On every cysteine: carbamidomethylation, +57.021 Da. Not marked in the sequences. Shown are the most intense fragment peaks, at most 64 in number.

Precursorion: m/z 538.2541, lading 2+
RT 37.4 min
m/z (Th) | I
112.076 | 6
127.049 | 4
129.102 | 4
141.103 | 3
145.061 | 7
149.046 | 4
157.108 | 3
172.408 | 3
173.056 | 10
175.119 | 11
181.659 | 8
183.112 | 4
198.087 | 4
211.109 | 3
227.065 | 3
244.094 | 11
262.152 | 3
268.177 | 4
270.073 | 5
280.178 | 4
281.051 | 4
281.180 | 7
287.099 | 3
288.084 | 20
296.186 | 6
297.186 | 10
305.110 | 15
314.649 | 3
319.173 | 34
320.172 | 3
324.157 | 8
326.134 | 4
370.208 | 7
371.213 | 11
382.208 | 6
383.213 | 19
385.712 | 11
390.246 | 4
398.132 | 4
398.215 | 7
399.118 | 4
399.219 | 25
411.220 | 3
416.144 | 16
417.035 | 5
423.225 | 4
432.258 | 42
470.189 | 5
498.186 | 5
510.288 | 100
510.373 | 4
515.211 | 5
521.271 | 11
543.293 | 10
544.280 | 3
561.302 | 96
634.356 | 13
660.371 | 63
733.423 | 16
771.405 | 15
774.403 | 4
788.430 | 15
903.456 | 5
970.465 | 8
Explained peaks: 175.119 = y_1 +R; 262.152 = y_2 +S; 319.173 = y_3 +G; 432.258 = y_4 +L; 561.302 = y_5 +E; 660.371 = y_6 +V; 788.430 = y_7 +Q; 903.456 = y_8 +D; 173.056 = b_2 +DG; 288.084 = b_3 +D; 416.144 = b_4 +Q; 515.211 = b_5 +V; 157.108 = y_1-H2O; 543.293 = y_5-H2O; 771.405 = y_7-NH3; 385.712 = y_7-H2O++; 270.073 = b_3-H2O; 398.132 = b_4-H2O; 399.118 = b_4-NH3; 498.186 = b_5-NH3; 145.061 = a_2; 244.094 = int. DQ
Putative peptide: DGDQVELGSR [0.99]
Modified residues: none
Formula: C42H70N14O19
Matched intensity: 51%
Bond coverage: 8 of 9
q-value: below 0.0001
Protein: DNA ligase C (ligC, L0TDE1)
Position in protein: 40-49
Observed mass: 1074.494 Da
Order not fixed by the main ion series: D1-G2

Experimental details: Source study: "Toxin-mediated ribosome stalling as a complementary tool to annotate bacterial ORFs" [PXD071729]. Origin (species): Mycobacterium tuberculosis H37Rv. Peptides were generated by digestion with trypsin. Mass spectrometer: Orbitrap Eclipse.